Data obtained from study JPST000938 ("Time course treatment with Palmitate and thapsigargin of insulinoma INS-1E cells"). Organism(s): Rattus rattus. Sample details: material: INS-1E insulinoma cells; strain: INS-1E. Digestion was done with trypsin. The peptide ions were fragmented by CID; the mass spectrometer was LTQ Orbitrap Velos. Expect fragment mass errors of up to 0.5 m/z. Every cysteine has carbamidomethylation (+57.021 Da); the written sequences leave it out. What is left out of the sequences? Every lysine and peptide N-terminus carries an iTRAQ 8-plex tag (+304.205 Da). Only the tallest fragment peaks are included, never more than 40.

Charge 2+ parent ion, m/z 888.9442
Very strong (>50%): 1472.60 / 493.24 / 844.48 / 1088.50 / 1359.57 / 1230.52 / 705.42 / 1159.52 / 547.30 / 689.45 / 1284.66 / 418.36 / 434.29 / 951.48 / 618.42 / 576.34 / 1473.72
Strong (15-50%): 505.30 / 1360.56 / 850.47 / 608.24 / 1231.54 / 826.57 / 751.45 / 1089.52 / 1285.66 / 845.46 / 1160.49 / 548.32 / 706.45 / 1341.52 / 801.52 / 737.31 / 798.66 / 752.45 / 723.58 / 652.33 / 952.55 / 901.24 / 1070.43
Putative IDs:
1) LEAAHTLEDCASR (prob. 99%)
Modified residues: only the fixed ones | Molecular formula: C66[13C]7H121N22[15N]O26S | Calculated monoisotopic mass: 1775.8779 Da | Mass error: -2.3 ppm | Cleavages seen: 9 of 12
Assignments: b1+ 418.36, y4+ 493.24, b2+ 547.30, b2+ iso1 548.32, y5+ 608.24, b3+ 618.42, b4+ 689.45, y6+ 737.31, b5+ 826.57, y7+ 850.47, y8+ 951.48, y8+ iso1 952.55, y9-H2O+ 1070.43, y9+ 1088.50, y9+ iso1 1089.52, y10+ 1159.52, y10+ iso1 1160.49, y11+ 1230.52, y11+ iso1 1231.54, b9+ 1284.66, b9+ iso1 1285.66, y12-H2O+ 1341.52, y12+ 1359.57, y12+ iso1 1360.56